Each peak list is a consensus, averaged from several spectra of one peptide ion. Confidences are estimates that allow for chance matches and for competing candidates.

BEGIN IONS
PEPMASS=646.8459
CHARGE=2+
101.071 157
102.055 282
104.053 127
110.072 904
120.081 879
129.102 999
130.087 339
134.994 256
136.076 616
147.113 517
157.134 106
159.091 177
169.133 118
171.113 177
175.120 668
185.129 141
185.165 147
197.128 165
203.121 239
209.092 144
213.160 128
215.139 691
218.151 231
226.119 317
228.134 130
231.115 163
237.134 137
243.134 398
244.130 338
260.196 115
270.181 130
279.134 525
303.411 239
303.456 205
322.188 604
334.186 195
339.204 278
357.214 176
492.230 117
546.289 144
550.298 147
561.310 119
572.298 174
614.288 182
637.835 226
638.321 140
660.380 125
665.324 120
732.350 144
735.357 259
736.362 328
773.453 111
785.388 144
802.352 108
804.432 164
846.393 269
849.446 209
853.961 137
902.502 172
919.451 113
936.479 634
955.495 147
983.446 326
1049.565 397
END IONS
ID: DKLSLADIDFR
Estimated confidence: very strong, 99%
Stretches of unproven order: D1-K2, I8-D9
Interpreted peaks: 120.081 [imm(F)], 175.120 [y1], 936.479 [y8], 322.188 [y2], 1049.565 [y9], 244.130 [b2], 736.362 [y6], 226.119 [b2-H2O], 339.204 [b3-H2O], 637.835 [prec-H2O(2+)], 849.446 [y7], 357.214 [b3], 550.298 [y4], 665.324 [y5], 919.451 [y8-NH3]

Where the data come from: The sample derives from Escherichia coli. Frag. method: HCD.